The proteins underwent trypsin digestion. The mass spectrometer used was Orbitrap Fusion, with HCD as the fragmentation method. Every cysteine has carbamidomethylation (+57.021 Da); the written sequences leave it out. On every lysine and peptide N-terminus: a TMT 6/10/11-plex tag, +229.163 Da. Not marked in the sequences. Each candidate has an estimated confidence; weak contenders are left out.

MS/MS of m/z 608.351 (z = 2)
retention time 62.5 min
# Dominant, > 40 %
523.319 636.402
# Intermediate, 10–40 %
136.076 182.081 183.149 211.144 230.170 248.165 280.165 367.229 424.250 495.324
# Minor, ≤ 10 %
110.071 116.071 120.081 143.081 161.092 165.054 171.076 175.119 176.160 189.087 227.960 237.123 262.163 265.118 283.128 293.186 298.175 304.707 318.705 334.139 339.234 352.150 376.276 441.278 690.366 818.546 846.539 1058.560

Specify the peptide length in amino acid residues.
Peptide length = 9 residues.

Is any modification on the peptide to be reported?
Modifications to report: none.

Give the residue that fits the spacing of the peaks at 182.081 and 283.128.
Measured gap 101.047 versus residue mass 101.048: a match to threonine (T).

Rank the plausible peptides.
HGVIPLSTY (prob. 99%)

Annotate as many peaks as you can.
mz,ion
110.071,immonium H
136.076,immonium Y
161.092,int ST-CO
171.076,int ST-H2O
182.081,y1
183.149,int IP-CO
189.087,int ST
211.144,int IP
230.170,cleaved tag
265.118,y2-H2O
280.165,int PLS-H2O
283.128,y2
298.175,int PLS
318.705,b4^2+
339.234,a1
352.150,y3-H2O
367.229,b1
424.250,b2
495.324,a3
523.319,b3
636.402,b4
818.546,a6
846.539,b6

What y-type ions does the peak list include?
y1 and y2.

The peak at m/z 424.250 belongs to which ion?
mz=424.250; ion=b2; description=the first 2 residues (HG), charge 1+